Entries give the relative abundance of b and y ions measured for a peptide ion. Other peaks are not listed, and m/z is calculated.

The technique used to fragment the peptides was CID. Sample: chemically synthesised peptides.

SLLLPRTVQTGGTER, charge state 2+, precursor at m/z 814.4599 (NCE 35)
304.162 <6> = y2
314.207 <69> = b3
374.683 <3> = y7²⁺
405.209 <3> = y3
427.292 <11> = b4
440.784 <6> = b8²⁺
462.231 <6> = y4
474.741 <3> = y9²⁺
519.252 <28> = y5
524.344 <3> = b5
552.791 <8> = y10²⁺
555.338 <6> = b10²⁺
583.848 <8> = b11²⁺
601.318 <64> = y11²⁺
612.359 <3> = b12²⁺
620.300 <33> = y6
657.860 <33> = y12²⁺
680.445 <25> = b6
714.402 <28> = y13²⁺
727.404 <6> = b14²⁺
748.358 <33> = y7
770.944 <19> = y14²⁺
781.493 <17> = b7
847.427 <31> = y8
880.561 <28> = b8
948.474 <72> = y9
1008.620 <47> = b9
1109.668 <25> = b10
1166.689 <42> = b11
1201.628 <17> = y11
1223.711 <22> = b12
1324.758 <14> = b13
1427.797 <8> = y13
1453.801 <100> = b14

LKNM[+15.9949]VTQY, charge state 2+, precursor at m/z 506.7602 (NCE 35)
182.081 <58> = y1
242.186 <21> = b2
310.140 <22> = y2
352.194 <3> = b6²⁺
356.229 <2> = b3
411.187 <51> = y3
416.223 <77> = b7²⁺
450.218 <3> = y7²⁺
602.333 <69> = b5
657.291 <3> = y5
703.381 <50> = b6
771.334 <41> = y6
831.439 <100> = b7
899.429 <3> = y7

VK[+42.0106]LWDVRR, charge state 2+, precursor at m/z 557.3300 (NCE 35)
175.119 <23> = y1
270.181 <68> = b2
273.161 <2> = y4²⁺
285.176 <2> = b4²⁺
331.220 <3> = y2
342.689 <1> = b5²⁺
366.201 <7> = y5²⁺
383.265 <40> = b3
422.743 <16> = y6²⁺
430.288 <100> = y3
470.274 <5> = b7²⁺
507.796 <24> = y7²⁺
545.315 <17> = y4
569.345 <7> = b4
684.372 <35> = b5
731.395 <14> = y5
783.440 <3> = b6
844.479 <18> = y6
939.541 <44> = b7

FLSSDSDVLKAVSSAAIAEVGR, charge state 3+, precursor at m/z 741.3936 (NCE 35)
232.140 <4> = y2
261.160 <4> = b2
331.209 <12> = y3
348.192 <2> = b3
358.208 <1> = y7²⁺
460.251 <58> = y4
530.293 <2> = y11²⁺
531.289 <71> = y5
550.251 <2> = b5
565.812 <1> = y12²⁺
582.301 <10> = b11²⁺
629.859 <4> = y13²⁺
631.835 <18> = b12²⁺
637.283 <2> = b6
644.373 <56> = y6
675.351 <10> = b13²⁺
686.401 <7> = y14²⁺
715.410 <69> = y7
718.867 <4> = b14²⁺
752.310 <2> = b7
754.386 <19> = b15²⁺
786.447 <13> = y8
789.904 <54> = b16²⁺
793.449 <2> = y16²⁺
836.965 <3> = y17²⁺
846.446 <62> = b17²⁺
851.378 <5> = b8
873.479 <24> = y9
881.965 <66> = b18²⁺
894.479 <6> = y18²⁺
937.995 <13> = y19²⁺
946.486 <36> = b19²⁺
960.511 <35> = y10
964.462 <9> = b9
981.511 <100> = y20²⁺
996.020 <36> = b20²⁺
1024.531 <20> = b21²⁺
1038.053 <3> = y21²⁺
1059.579 <2> = y11
1092.557 <3> = b10
1130.616 <1> = y12
1163.594 <5> = b11
1262.663 <5> = b12
1349.695 <2> = b13

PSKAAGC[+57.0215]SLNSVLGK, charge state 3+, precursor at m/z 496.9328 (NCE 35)
147.113 <2> = y1
157.097 <1> = b3²⁺
185.092 <3> = b2
204.134 <17> = y2
228.134 <2> = b5²⁺
252.163 <3> = y5²⁺
256.645 <1> = b6²⁺
309.184 <6> = y6²⁺
313.187 <9> = b3
317.218 <15> = y3
336.660 <13> = b7²⁺
365.727 <6> = y7²⁺
380.176 <9> = b8²⁺
384.224 <6> = b4
409.243 <3> = y8²⁺
416.287 <8> = y4
436.718 <16> = b9²⁺
455.261 <13> = b5
489.258 <5> = y9²⁺
503.319 <26> = y5
512.283 <7> = b6
517.769 <2> = y10²⁺
537.256 <7> = b11²⁺
553.287 <2> = y11²⁺
586.790 <8> = b12²⁺
588.806 <3> = y12²⁺
617.362 <100> = y6
643.332 <7> = b13²⁺
652.853 <13> = y13²⁺
671.843 <5> = b14²⁺
672.313 <16> = b7
696.369 <61> = y14²⁺
730.446 <22> = y7
759.345 <10> = b8
817.478 <25> = y8
872.429 <2> = b9
1034.530 <1> = y10

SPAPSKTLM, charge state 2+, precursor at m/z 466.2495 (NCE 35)
150.058 <11> = y1
185.092 <23> = b2
256.129 <44> = b3
263.142 <3> = y2
338.689 <21> = y6²⁺
353.182 <2> = b4
374.207 <60> = y7²⁺
391.724 <14> = b8²⁺
422.733 <22> = y8²⁺
440.214 <1> = b5
492.285 <1> = y4
568.309 <4> = b6
579.317 <10> = y5
669.357 <5> = b7
676.370 <100> = y6
747.407 <30> = y7
782.441 <34> = b8

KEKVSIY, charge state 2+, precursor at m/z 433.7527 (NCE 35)
182.081 <100> = y1
258.145 <5> = b2
295.165 <15> = y2
343.216 <35> = b6²⁺
386.240 <10> = b3
485.308 <15> = b4
572.340 <10> = b5
609.361 <25> = y5
685.424 <100> = b6
738.403 <75> = y6